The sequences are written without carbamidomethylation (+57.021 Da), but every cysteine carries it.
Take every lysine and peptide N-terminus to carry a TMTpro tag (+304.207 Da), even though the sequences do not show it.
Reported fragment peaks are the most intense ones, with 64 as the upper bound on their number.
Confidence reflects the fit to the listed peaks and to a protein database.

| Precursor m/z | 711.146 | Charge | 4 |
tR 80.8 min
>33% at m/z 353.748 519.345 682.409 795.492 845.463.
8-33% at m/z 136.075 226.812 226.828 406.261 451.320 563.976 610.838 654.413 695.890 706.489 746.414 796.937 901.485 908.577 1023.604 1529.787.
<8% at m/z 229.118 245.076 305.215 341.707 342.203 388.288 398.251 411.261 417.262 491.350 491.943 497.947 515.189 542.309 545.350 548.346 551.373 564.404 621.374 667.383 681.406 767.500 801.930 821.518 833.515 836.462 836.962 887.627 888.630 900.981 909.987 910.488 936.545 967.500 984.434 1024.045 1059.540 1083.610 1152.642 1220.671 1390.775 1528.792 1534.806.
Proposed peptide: TLYILDEPTTGLHFDDVRK
How sure: 99%
Runners-up: none
PTMs: only the fixed ones; Precursor neutral mass: 2840.555 Da; Residues the ladder does not order: V17-R18
Peaks accounted for: 136.075 immonium Y; 229.118 int. LD; 245.076 int. DE; 305.215 cleaved tag; 342.203 int. ILD; 353.748 y3^2; 406.261 b1; 411.261 y4^2; 451.320 y1; 491.350 a2; 497.947 y10^3; 515.189 int. HFDD; 519.345 b2; 542.309 y6^2; 563.976 y12^3; 610.838 y7^2; 654.413 a3; 667.383 y8^2; 682.409 b3; 695.890 y9^2; 706.489 y3; 746.414 y10^2; 767.500 a4; 795.492 b4; 796.937 y11^2; 821.518 y4; 836.462 y12-H2O^2; 836.962 y12-H2O^2 iso1; 845.463 y12^2; 900.981 y13-H2O^2; 901.485 y13-H2O^2 iso1; 908.577 b5; 909.987 y13^2; 910.488 y13^2 iso1; 936.545 y5; 967.500 y14^2; 1023.604 b6; 1024.045 y15^2; 1059.540 b16-H2O^2; 1083.610 y6; 1152.642 b7; 1220.671 y7; 1390.775 y9

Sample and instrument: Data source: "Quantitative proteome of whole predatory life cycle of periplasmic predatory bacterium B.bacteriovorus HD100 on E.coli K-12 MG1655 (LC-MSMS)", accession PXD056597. This one is from Bdellovibrio bacteriovorus HD100. The protease used was trypsin. Acquired on Orbitrap Fusion Lumos.